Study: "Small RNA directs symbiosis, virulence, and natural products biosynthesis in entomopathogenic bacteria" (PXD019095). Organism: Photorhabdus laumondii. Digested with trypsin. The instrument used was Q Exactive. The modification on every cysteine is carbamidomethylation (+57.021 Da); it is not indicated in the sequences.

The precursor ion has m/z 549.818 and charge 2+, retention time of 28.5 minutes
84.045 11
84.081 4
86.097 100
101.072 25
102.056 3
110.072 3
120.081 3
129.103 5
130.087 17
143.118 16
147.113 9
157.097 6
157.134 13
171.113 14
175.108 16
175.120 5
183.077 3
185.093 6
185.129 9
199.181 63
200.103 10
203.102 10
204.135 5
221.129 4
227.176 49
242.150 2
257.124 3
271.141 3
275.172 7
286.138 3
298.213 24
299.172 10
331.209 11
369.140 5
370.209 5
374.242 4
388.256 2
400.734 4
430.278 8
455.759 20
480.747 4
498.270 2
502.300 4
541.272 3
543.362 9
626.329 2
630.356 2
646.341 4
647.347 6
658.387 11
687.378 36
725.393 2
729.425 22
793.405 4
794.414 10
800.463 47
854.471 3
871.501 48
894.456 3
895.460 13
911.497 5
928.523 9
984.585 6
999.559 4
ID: VAQAADLVGVR
Probability: 0.99
PTMs: none | Formula: C47H83N15O15 | Monoisotopic mass: 1097.6193 Da | Backbone bonds with an ion: 9 of 10 | From protein: GNAT family N-acetyltransferase (GPY51_23065, A0A6L9JXS3) | Protein's organism: Photorhabdus laumondii | Precursor neutral mass: 1097.621 Da | Order not shown by the fragments: G9-V10
Interpreted peaks:
84.045 11 imm. Q-NH3
84.081 4 none
86.097 100 imm. L/I
101.072 25 imm. Q
102.056 3 none
110.072 3 none
120.081 3 none
129.103 5 none
130.087 17 none
143.118 16 a2
147.113 9 none
157.097 6 none
157.134 13 none
171.113 14 b2
175.108 16 none
175.120 5 y1
183.077 3 none
185.093 6 none
185.129 9 none
199.181 63 none
200.103 10 none
203.102 10 none
204.135 5 none
221.129 4 none
227.176 49 none
242.150 2 none
257.124 3 none
271.141 3 int(AQA)
275.172 7 none
286.138 3 none
298.213 24 none
299.172 10 b3
331.209 11 y3
369.140 5 none
370.209 5 b4
374.242 4 none
388.256 2 none
400.734 4 y8++
430.278 8 y4
455.759 20 y9-H2O++
480.747 4 none
498.270 2 none
502.300 4 none
541.272 3 none
543.362 9 y5
626.329 2 none
630.356 2 none
646.341 4 none
647.347 6 none
658.387 11 y6
687.378 36 none
725.393 2 none
729.425 22 y7
793.405 4 none
794.414 10 none
800.463 47 y8
854.471 3 none
871.501 48 none
894.456 3 none
895.460 13 none
911.497 5 y9-NH3
928.523 9 y9
984.585 6 none
999.559 4 y10
Likely interfering peptide: TTTFEEIAGK (2+, m/z 548.78): 147.113 is y1, 203.102 is b2, 204.135 is y2, 275.172 is y3, 388.256 is y4, 646.341 is y6, 793.405 is y7, 894.456 is y8